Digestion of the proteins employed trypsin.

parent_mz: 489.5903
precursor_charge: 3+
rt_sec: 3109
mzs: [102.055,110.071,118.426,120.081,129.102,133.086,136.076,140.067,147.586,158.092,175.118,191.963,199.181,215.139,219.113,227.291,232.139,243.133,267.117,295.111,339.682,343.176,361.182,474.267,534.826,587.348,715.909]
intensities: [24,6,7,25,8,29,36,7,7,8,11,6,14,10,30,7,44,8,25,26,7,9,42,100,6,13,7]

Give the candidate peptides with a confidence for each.
YMLLEETILEGR [99%]

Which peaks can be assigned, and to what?
474.267 y4; 232.139 y2; 361.182 y3; 136.076 imm. Y; 295.111 b2; 267.117 a2; 102.055 imm. E; 587.348 y5; 175.118 y1; 215.139 TI internal; 343.176 y3-H2O; 158.092 y1-NH3; 243.133 LE internal

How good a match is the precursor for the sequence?
m/z (calc) = 489.5902; error = +0.3 ppm.

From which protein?
2-oxoglutarate-acceptor oxidoreductase subunit OorD (oorD, A0A238GUY5, Helicobacter pylori), residues 100 to 111 (other genes whose proteins hold it: 11).

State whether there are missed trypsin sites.
Zero missed sites.